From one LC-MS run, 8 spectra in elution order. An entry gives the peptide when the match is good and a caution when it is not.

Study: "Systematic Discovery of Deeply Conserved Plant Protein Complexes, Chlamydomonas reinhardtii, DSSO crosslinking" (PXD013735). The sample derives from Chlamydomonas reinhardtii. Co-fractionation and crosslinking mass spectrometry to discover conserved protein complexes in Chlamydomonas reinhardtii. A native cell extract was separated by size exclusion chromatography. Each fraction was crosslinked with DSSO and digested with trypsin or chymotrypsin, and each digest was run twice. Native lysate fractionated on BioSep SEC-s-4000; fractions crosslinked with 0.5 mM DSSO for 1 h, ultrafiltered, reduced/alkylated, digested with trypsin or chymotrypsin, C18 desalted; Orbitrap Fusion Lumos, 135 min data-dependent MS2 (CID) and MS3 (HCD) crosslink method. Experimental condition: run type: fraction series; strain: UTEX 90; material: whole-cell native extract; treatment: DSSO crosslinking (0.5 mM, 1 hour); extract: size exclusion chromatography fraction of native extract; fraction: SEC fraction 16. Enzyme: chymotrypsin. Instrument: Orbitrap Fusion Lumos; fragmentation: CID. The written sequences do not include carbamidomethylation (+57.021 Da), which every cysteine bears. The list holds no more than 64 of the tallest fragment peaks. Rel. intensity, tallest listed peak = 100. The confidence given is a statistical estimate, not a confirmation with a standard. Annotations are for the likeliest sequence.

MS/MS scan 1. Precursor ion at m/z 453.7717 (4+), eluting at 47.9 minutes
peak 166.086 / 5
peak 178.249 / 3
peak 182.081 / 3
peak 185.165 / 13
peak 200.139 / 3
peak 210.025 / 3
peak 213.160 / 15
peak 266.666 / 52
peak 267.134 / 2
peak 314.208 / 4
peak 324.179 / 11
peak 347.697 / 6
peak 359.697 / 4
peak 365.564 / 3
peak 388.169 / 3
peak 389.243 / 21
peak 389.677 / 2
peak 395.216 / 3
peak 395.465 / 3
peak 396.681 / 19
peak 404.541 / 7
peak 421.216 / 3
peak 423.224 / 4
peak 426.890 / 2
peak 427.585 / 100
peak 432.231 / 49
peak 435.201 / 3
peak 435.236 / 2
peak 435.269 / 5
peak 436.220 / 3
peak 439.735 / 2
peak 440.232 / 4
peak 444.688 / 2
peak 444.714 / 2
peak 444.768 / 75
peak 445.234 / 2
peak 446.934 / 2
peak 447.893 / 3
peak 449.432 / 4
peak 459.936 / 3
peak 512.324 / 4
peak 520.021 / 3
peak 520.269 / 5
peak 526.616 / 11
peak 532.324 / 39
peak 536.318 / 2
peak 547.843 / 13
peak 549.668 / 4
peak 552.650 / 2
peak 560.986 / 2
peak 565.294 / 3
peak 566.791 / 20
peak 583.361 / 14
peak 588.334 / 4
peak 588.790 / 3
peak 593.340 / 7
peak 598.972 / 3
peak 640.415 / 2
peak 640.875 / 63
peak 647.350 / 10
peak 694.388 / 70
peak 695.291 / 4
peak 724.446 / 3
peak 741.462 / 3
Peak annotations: 166.09: y1; 266.67: y4^2+; 324.18: y5^2+; 359.70: y6^2+; 365.56: b10^3+; 389.24: b11^3+; 395.22: y7^2+; 427.59: b12^3+; 435.27: y3; 459.94: b13^3+; 512.32: b9^2+; 532.32: y4; 547.84: b10^2+; 549.67: b15^3+; 583.36: b11^2+; 640.88: b12^2+; 647.35: y5
Suggested sequence: KRVVRLDGVAADPLRF - 0.90
Mods: none; Explained intensity: 47%; Cleavage: one end was not made by the enzyme; Residues the ladder does not order: K1-V9, L14-R15

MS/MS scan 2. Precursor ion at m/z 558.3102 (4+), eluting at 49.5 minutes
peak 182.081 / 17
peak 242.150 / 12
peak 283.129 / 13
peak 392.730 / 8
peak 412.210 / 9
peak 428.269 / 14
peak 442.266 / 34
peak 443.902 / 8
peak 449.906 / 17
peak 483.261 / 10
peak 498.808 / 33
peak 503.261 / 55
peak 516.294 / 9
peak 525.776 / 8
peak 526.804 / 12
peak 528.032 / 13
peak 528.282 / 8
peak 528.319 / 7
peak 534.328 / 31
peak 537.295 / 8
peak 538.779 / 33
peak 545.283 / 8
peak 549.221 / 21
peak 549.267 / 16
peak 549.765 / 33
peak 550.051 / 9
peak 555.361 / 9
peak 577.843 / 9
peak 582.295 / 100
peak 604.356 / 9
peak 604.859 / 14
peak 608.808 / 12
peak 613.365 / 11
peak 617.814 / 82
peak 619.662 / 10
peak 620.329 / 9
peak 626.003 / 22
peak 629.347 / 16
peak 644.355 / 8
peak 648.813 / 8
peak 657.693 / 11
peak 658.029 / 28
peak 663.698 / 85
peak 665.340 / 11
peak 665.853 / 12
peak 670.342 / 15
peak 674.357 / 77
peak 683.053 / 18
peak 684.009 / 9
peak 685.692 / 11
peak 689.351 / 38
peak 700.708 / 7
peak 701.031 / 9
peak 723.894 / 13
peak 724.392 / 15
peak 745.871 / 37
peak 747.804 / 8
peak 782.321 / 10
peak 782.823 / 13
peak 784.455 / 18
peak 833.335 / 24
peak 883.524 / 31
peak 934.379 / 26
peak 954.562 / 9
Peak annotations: 242.15: b2; 392.73: b7^2+; 412.21: y12^3+; 442.27: b4; 449.91: y13^3+; 498.81: b9^2+; 503.26: y9^2+; 534.33: b10^2+; 538.78: y10^2+; 577.84: b11^2+; 582.30: y11^2+; 604.36: b12-H2O^2+; 608.81: y12-H2O^2+; 613.37: b12^2+; 617.81: y12^2+; 626.00: y18^3+; 663.70: y19^3+; 674.36: y13^2+; 723.89: y14^2+; 724.39: y14^2+ isotope; 784.46: b7; 883.52: b8
Suggested sequence: LQLSDKVVIASAGM[Oxidation]QADRKAL - 0.90
Mods: oxidation on M14; Explained intensity: 55%; Cleavage: one end was not made by the enzyme; Residues the ladder does not order: L1-Q2, D5-V7, G13-L21

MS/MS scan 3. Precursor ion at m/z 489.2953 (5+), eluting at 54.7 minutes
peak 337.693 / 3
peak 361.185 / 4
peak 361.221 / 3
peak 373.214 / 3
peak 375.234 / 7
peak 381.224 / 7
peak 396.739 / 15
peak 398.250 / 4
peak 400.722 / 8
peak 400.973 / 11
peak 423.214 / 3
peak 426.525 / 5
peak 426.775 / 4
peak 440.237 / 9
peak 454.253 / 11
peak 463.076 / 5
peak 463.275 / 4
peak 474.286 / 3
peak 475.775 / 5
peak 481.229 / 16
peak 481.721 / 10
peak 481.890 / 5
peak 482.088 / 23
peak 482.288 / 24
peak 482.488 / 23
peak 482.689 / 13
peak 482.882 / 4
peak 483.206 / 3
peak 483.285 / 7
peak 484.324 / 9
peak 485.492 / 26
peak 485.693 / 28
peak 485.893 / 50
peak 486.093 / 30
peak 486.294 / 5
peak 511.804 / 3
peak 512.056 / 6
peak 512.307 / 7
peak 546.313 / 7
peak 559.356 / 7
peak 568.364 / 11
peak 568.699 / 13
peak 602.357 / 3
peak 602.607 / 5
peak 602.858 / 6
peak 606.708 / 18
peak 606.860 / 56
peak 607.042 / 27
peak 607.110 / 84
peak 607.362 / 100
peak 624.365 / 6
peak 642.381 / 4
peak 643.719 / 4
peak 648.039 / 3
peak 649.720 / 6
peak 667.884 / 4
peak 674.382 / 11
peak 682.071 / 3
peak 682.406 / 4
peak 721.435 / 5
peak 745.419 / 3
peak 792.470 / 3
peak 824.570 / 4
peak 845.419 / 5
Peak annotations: 361.19: b6-H2O^2+; 381.22: b3-NH3; 398.25: b3; 484.32: y4; 485.49: precursor-H2O^5+; 485.69: precursor-NH3^5+; 485.89: precursor-NH3^5+ isotope; 486.09: precursor-NH3^5+ 2nd isotope; 486.29: precursor-NH3^5+ 3rd isotope; 568.36: y14^3+; 568.70: y14^3+ isotope; 606.71: y15^3+; 607.04: y15^3+ isotope; 649.72: y16^3+; 682.07: y17^3+; 682.41: y17^3+ isotope; 824.57: y7
Suggested sequence: QRLPEDLQPRLRDKLVPRVL picked at isotope +1 - 0.60

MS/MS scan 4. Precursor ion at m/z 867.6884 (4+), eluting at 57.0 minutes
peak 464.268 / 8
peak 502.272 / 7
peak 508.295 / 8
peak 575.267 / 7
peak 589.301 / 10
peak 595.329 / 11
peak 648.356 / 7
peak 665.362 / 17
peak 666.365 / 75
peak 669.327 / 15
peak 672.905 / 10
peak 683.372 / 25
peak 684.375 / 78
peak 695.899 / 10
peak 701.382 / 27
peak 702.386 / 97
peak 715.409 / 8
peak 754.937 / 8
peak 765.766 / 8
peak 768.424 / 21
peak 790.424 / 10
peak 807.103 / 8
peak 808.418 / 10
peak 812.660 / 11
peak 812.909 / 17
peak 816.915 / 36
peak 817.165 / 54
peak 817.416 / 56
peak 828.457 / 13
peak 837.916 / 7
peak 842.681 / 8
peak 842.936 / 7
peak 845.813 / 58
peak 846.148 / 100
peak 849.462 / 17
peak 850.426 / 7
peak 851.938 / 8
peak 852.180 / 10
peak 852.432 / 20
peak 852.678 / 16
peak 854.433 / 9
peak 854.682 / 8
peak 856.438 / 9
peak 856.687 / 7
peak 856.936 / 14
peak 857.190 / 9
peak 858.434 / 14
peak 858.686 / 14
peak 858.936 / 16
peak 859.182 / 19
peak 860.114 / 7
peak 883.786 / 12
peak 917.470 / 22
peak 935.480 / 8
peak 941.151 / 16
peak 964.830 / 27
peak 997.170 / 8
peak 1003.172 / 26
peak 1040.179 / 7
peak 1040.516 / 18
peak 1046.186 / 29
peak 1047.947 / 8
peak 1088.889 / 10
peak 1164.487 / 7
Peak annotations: 464.27: y12^3+; 575.27: b5; 695.90: y12^2+; 768.42: y20^3+; 816.92: y29^4+; 817.17: y29^4+ isotope; 817.42: y29^4+ 2nd isotope; 860.11: y22^3+; 883.79: y23^3+; 917.47: y24^3+; 941.15: y25^3+; 964.83: y26^3+; 1003.17: y27^3+; 1046.19: y28^3+; 1088.89: y29^3+; 1164.49: b11
Suggested sequence: TTKEDAATACDKLNNSQIDGRTISVRLDRFA picked at isotope +1 - 0.90
Mods: only the fixed ones; Explained intensity: 28%; Residues the ladder does not order: C10-D11, K12-D19, G20-A31

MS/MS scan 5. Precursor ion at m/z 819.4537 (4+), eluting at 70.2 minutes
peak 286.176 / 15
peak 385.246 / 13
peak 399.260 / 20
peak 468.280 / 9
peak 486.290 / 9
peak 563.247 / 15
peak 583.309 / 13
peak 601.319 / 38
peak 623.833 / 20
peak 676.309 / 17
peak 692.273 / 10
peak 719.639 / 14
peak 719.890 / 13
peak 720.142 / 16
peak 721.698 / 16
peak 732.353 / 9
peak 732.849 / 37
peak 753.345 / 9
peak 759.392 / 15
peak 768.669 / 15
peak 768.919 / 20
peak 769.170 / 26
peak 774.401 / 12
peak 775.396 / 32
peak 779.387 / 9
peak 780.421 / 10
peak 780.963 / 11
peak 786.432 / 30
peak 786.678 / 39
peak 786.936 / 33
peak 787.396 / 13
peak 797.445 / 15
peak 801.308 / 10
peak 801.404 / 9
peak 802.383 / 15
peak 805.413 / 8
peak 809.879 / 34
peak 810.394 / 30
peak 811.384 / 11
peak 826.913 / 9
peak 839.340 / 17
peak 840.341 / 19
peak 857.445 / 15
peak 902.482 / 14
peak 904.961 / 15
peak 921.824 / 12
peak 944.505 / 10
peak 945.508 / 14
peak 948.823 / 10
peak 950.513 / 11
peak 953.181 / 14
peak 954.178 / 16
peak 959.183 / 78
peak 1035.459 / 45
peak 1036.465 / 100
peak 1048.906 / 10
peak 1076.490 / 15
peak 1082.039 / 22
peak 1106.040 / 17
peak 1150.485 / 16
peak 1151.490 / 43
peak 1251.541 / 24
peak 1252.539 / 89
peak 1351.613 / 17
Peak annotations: 399.26: y4; 780.96: y16^2+; 857.45: b15^2+; 902.48: b25^3+; 959.18: b27^3+
Suggested sequence: TDRIKEAQEKTGLQDGVRTGTGLLHGIPVAL picked at isotope +1 - 0.55

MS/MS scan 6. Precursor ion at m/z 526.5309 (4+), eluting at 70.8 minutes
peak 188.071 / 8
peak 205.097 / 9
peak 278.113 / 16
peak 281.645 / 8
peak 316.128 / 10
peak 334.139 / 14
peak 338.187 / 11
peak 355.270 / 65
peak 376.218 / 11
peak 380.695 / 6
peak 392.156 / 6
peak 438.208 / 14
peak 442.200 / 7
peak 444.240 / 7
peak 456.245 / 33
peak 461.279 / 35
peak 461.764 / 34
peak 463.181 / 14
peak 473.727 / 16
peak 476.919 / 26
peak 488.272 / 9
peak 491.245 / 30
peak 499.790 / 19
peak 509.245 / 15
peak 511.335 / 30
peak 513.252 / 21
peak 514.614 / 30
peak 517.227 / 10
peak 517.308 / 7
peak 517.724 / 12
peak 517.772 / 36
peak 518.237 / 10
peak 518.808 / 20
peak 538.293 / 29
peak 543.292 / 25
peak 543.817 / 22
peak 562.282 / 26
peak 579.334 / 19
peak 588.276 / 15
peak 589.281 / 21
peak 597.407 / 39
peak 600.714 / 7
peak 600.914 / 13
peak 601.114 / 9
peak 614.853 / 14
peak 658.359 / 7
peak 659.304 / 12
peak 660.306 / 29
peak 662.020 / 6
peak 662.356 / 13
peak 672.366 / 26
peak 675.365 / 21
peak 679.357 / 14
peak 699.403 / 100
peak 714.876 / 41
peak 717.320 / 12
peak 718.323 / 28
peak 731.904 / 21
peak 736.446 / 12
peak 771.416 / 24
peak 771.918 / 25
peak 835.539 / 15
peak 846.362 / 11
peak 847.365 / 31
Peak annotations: 281.65: y6^2+; 338.19: y7^2+; 376.22: y4; 380.70: b8^2+; 438.21: b9^2+; 473.73: b10^2+; 476.92: b15^3+; 491.25: y5; 509.25: b11^2+; 514.61: b16^3+; 538.29: b17^3+; 543.82: y11^2+; 562.28: y6; 579.33: y12^2+; 614.85: y13^2+; 662.02: b21^3+; 662.36: b21^3+ isotope; 672.37: y14^2+; 675.37: y7; 679.36: b14^2+; 714.88: b15^2+; 771.42: b16^2+; 771.92: b16^2+ isotope
Suggested sequence: AGKDTSSLDAAIRAALADGKAT - 0.90
Mods: none; Explained intensity: 35%; Cleavage: one end was not made by the enzyme; Residues the ladder does not order: A1-L8, I12-A14, G19-A21

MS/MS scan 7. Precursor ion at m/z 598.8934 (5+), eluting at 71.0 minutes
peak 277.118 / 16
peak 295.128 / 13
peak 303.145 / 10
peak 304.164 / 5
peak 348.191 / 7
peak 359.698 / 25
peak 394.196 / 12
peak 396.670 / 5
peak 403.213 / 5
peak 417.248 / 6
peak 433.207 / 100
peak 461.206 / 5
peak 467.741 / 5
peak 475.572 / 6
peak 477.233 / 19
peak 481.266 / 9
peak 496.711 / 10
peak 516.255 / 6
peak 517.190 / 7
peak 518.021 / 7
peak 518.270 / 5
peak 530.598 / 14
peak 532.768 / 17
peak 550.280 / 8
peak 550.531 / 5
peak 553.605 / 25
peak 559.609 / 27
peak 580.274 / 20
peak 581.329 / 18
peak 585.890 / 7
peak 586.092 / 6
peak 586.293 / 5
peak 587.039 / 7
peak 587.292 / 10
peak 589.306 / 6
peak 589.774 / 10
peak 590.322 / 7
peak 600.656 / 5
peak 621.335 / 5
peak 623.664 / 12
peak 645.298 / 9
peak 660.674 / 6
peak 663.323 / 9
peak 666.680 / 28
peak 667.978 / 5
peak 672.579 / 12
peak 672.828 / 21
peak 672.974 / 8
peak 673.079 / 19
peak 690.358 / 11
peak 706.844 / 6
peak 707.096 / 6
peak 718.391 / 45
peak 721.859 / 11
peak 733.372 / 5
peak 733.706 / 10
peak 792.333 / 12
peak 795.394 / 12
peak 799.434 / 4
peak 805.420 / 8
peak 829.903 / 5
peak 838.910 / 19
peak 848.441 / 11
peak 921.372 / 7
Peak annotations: 303.15: y2; 396.67: y6^2+; 496.71: y8^2+; 516.26: y4; 585.89: precursor-CH4SO^5+; 586.09: precursor-CH4SO^5+ isotope; 586.29: precursor-CH4SO^5+ 2nd isotope; 623.66: b17^3+; 645.30: y5; 666.68: b18^3+; 690.36: b19^3+; 733.37: b20^3+; 733.71: b20^3+ isotope; 792.33: y6; 799.43: b14^2+; 921.37: y7
Suggested sequence: EAQKRETRAALETLAEAEAEM[Oxidation]ENVHF picked at isotope +1 - 0.90
Mods: oxidation on M21; Explained intensity: 19%; Residues the ladder does not order: E1-L14, A15-A17, N23-V24, H25-F26

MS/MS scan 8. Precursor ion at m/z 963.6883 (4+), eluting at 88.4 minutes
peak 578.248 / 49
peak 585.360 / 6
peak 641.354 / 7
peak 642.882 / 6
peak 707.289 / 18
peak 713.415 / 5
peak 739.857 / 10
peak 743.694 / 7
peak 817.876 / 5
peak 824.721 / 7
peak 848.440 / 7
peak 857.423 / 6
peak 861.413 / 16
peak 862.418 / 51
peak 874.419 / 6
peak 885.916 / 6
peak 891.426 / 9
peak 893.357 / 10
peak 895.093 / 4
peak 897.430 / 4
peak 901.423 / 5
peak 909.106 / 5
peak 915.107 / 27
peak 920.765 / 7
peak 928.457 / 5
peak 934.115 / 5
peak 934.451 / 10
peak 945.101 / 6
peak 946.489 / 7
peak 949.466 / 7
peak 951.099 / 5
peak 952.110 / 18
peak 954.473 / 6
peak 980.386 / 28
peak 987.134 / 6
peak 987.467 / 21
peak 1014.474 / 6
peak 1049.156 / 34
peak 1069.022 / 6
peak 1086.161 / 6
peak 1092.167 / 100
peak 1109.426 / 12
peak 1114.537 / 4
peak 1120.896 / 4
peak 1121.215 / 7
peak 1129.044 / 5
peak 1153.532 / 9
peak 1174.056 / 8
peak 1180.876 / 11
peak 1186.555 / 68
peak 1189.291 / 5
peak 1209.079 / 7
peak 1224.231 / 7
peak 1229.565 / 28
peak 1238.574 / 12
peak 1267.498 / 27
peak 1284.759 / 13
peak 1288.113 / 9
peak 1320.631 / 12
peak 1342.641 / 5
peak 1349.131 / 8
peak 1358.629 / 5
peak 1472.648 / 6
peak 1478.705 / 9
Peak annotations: 578.25: y5; 707.29: y6; 743.69: b20^3+; 824.72: b22^3+; 862.42: b23^3+; 891.43: b24^3+; 893.36: y8; 915.11: b25^3+; 980.39: y9; 987.13: b27^3+; 987.47: b27^3+ isotope; 1049.16: b29^3+; 1092.17: b30^3+; 1109.43: y10; 1153.53: b32^3+; 1186.56: b33^3+; 1229.57: b34^3+; 1267.50: y12
Suggested sequence: CRSGSAPDTQVISDNVKHYLDQISAESGEEPSVEM[Oxidation] - 0.90
Mods: oxidation on M35; Explained intensity: 61%; Cleavage: one end was not made by the enzyme; Residues the ladder does not order: C1-L20, D21-Q22, G28-E29, P31-S32